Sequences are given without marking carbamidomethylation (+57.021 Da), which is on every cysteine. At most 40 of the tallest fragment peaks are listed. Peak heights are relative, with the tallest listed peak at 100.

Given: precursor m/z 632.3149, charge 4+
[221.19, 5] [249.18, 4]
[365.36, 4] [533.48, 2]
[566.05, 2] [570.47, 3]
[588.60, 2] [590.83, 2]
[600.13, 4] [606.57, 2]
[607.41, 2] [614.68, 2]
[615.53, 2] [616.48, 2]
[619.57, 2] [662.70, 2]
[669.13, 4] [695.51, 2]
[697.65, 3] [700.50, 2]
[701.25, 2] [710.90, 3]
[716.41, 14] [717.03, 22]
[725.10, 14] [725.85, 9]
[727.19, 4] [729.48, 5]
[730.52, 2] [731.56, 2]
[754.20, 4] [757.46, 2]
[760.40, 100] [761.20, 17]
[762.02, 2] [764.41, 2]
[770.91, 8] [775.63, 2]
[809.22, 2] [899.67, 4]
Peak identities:
221.19 → a2
249.18 → b2
365.36 → y6²⁺
533.48 → y4
697.65 → y18³⁺
716.41 → y19³⁺
729.48 → y6
730.52 → y6 M+1
760.40 → y20³⁺
809.22 → y21³⁺
899.67 → b16²⁺
Call: TFMGSVSDYIVHHSHVPVVVCR
Conf.: 90%
Alternative assignments: nothing close
Modifications: only the fixed ones; Elemental formula: C112H172N32O31S2; Theoretical neutral mass: 2525.2308 Da; Error: -0.1 ppm; Backbone bonds with an ion: 6 of 21

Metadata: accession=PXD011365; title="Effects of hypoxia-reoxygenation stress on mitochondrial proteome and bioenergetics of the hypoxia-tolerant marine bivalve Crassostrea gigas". Sample organism: Magallana gigas. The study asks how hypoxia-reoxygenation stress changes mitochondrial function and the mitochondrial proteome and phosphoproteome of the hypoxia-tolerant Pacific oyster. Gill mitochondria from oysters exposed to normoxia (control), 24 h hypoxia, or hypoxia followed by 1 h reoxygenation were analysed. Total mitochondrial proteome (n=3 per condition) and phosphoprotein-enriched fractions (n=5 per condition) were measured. Protease: trypsin. Fragment tolerance: 0.5 m/z.